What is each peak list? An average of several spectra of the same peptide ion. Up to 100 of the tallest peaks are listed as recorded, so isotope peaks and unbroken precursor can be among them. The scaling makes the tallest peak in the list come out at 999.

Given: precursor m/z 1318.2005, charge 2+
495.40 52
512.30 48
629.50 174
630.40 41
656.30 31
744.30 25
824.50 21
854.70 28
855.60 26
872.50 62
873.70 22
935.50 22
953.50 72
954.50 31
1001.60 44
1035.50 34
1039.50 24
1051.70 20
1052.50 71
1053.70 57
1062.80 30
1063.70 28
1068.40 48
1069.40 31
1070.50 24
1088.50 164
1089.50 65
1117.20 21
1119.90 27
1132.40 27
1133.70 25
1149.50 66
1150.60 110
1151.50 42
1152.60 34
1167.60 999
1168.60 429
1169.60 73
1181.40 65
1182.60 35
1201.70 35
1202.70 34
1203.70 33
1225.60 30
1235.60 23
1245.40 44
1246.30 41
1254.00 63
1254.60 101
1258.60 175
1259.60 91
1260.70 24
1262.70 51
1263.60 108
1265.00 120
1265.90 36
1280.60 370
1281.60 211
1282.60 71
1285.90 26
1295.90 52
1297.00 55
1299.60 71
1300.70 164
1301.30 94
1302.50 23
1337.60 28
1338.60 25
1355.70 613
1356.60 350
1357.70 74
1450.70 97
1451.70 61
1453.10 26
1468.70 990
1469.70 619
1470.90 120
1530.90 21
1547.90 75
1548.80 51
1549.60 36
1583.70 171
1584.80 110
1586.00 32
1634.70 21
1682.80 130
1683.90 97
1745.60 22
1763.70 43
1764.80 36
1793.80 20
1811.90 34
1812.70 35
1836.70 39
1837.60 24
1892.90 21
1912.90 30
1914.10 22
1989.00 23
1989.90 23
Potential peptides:
* KGVNLPNTEVDLPGLSEQDLLDLR | 0.99
Backbone bonds with an ion: 16 of 23; Protein match: Pyruvate kinase PKLR (Pklr, P12928); Residues: 250-273; Residues the ladder does not order: V3-L5, P6-N7, L20-R24
Fragment matches: y5 = 629.50, y6 = 744.30, y7 = 872.50, y8 = 1001.60, y9 = 1088.50, y10 = 1201.70, y11 = 1258.60, y12 = 1355.70, y13 = 1468.70, y14 = 1583.70, y15 = 1682.80, y16 = 1811.90, y17 = 1912.90, y22++ = 1225.60, y23++ = 1254.60, b5 = 512.30, b8 = 824.50, b9 = 953.50, b10 = 1052.50, b11 = 1167.60, b12 = 1280.60, b15 = 1547.90, y12-H2O = 1337.60, y13-H2O = 1450.70, y16-H2O = 1793.80, b9-H2O = 935.50, b10-NH3 = 1035.50, b11-H2O = 1149.50, b11-NH3 = 1150.60, b12-H2O = 1262.70, b12-NH3 = 1263.60, b19-H2O = 1989.00, y5 isotope = 630.40, b9 isotope = 954.50, b10 isotope = 1053.70, y9 isotope = 1089.50, b11-NH3 isotope = 1151.50, b11 isotope = 1168.60, y11 isotope = 1259.60, b12 isotope = 1281.60, y12 isotope = 1356.60, y13 isotope = 1469.70, b15 isotope = 1548.80, y14 isotope = 1584.80, y15 isotope = 1683.90, y17 isotope = 1914.10

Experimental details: Organism(s): Rattus norvegicus. Peptide fragmentation: CID. Fragments were measured at unit resolution, so match them within 0.5 m/z.